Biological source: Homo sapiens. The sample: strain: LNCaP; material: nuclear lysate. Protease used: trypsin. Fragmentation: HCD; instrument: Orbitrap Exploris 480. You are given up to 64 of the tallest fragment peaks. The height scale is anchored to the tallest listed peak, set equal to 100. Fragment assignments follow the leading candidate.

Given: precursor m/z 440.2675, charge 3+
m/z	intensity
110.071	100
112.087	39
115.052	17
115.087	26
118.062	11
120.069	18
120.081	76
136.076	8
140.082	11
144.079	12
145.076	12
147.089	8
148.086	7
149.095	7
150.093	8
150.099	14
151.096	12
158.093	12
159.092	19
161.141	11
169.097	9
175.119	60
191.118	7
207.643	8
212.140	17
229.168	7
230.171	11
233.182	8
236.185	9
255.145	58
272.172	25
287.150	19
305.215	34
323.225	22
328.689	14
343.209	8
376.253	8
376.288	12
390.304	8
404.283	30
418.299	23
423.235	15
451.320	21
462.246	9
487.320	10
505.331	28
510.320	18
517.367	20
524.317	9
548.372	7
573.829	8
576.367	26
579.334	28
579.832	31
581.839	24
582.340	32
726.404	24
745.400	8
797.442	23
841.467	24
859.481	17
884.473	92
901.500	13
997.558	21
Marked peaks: 112.087 (imm. R-NH3), 120.081 (imm. F), 158.093 (y(1)-NH3+), 169.097 (int(PA)), 175.119 (y(1)+), 255.145 (y(2)-NH3+), 272.172 (y(2)+), 305.215 (cleaved tag), 343.209 (y(3)+), 390.304 (a(1)+), 418.299 (b(1)+), 423.235 (y(4)-NH3+), 462.246 (int(SAFR)), 487.320 (b(2)-H2O+), 505.331 (b(2)+), 524.317 (b(7)++), 548.372 (a(3)+), 576.367 (b(3)+), 579.334 (y(5)-NH3+), 726.404 (y(6)-NH3+), 797.442 (y(7)-NH3+), 884.473 (y(8)-NH3+), 901.500 (y(8)+)
Assignment: (+304.21)-LSAFRPAPR
Confidence in the match: 99%
Also possible: -
PTMs: a TMTpro tag on the N-terminus; Formula: C54[13C]7H100N16[15N]2O14; Calculated mass: 1317.7842 Da; Intensity explained: 48%; Backbone bonds with an ion: 6 of 8; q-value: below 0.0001; Protein: Pyrroline-5-carboxylate reductase 1, mitochondrial (PYCR1, P32322); Residues: 108-116; Order taken from the database: F4-P6